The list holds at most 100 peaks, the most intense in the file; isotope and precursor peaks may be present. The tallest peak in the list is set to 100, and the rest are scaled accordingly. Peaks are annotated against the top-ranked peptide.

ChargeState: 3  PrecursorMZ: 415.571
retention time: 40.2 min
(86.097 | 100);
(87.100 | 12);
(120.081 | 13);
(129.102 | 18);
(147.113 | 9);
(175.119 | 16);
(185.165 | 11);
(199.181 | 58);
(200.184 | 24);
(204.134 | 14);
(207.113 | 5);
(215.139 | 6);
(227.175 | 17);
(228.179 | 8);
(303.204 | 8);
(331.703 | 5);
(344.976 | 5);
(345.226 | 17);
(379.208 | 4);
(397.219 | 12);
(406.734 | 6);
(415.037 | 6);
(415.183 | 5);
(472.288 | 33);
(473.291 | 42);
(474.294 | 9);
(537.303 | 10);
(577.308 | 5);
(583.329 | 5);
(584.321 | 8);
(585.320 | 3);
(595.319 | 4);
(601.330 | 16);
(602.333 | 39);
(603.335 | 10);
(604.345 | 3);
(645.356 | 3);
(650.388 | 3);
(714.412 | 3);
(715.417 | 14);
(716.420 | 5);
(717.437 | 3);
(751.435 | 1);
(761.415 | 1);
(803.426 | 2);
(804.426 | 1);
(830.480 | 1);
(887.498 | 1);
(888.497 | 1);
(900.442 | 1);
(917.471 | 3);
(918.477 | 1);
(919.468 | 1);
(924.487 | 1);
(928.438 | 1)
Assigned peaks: 86.097 -> imm(L/I); 87.100 -> imm(L/I) isotope; 120.081 -> imm(F); 129.102 -> y1-H2O; 147.113 -> y1; 204.134 -> y2; 303.204 -> y3; 379.208 -> b5-H2O; 397.219 -> b5; 537.303 -> y5; 577.308 -> b7-H2O; 595.319 -> b7; 645.356 -> int PTLSFV; 650.388 -> y6; 751.435 -> y7; 830.480 -> y8-H2O; 887.498 -> y9-H2O; 888.497 -> y9-H2O isotope; 924.487 -> b10-H2O
Peptide candidates: {"KGGPGPTLSFVGK": "confident"}
Modifications: none | Calculated mass: 1243.6925 Da | Share of listed intensity explained: 36% | Bond coverage: 7 of 12 | Protein's organism: Mus musculus | Precursor neutral mass: 1243.691 Da | Residues the ladder does not order: K1-G5, S9-F10

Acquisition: The sample comes from Mus musculus. Sample details: material: nuclear extract; extract: GFP-trap immunoprecipitate. Digestion was done with trypsin. Fragmentation by HCD; spectra measured on Q Exactive HF-X.